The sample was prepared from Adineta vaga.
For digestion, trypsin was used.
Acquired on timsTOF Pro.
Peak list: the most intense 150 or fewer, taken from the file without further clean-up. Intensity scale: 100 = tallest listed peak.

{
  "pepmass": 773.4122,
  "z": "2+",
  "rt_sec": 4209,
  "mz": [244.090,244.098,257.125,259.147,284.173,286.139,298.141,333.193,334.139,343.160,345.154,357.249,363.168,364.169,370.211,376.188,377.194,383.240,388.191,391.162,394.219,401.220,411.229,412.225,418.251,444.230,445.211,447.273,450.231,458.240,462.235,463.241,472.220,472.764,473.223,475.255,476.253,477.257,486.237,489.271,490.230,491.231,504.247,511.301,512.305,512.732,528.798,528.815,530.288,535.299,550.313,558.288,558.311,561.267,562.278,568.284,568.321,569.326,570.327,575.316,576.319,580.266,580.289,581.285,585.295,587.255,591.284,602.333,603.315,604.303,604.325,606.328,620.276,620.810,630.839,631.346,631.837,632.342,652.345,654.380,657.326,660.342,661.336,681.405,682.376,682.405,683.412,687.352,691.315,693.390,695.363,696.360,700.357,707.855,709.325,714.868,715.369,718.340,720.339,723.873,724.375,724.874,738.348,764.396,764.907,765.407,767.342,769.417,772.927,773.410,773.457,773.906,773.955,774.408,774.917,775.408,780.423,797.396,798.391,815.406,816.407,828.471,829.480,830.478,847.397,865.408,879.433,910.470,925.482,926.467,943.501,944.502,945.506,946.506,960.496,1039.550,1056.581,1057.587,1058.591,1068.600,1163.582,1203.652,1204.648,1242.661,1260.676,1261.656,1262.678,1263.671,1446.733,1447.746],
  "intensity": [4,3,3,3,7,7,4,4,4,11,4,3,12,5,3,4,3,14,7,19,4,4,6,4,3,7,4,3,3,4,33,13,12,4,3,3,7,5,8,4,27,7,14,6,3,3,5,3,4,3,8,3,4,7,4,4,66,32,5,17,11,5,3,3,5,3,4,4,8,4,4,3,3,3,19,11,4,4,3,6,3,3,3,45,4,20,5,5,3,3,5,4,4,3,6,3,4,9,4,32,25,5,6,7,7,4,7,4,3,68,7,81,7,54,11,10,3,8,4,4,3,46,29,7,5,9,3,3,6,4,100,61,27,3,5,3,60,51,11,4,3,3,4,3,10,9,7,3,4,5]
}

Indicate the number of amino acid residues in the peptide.
14 amino acid residues.

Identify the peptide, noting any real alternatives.
#1 VGEGFIDFIGQVHK | 99%

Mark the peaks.
mz,ion
284.173,y2
383.240,y3
511.301,y4
568.321,y5
681.405,y6
828.471,y7
943.501,y8
1056.581,y9
528.798,y9 2+
1203.652,y10
602.333,y10 2+
1260.676,y11
630.839,y11 2+
695.363,y12 2+
1446.733,y13
723.873,y13 2+
286.139,b3
343.160,b4
490.230,b5
603.315,b6
718.340,b7
865.408,b8
1163.582,b11
700.357,b13 2+
925.482,y8-H2O
926.467,y8-NH3
1039.550,y9-NH3
1242.661,y11-H2O
714.868,y13-H2O 2+
715.369,y13-NH3 2+
472.220,b5-H2O
585.295,b6-H2O
847.397,b8-H2O
960.496,b9-H2O
462.235,a5
575.316,a6
764.396,precursor-H2O 2+
773.410,precursor 2+
334.139,EGF internal
376.188,FID internal
391.162,GEGF internal
489.271,IDFI internal
463.241,a5 M+1
473.223,b5-H2O M+1
491.231,b5 M+1
512.305,y4 M+1
569.326,y5 M+1
570.327,y5 M+2
576.319,a6 M+1
631.346,y11 2+ M+1
682.405,y6 M+1
683.412,y6 M+2
724.375,y13 2+ M+1
724.874,y13 2+ M+2
773.906,precursor 2+ M+1
774.408,precursor 2+ M+2
774.917,precursor 2+ M+3
829.480,y7 M+1
830.478,y7 M+2
944.502,y8 M+1
945.506,y8 M+2
946.506,y8 M+3
1057.587,y9 M+1
1058.591,y9 M+2
1447.746,y13 M+1

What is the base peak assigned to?
The ion y8 gives the peak at m/z 943.501; it corresponds to the last 8 residues (DFIGQVHK), charge 1+.

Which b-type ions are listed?
b3, b4, b5, b6, b7, b8, b11 and b13.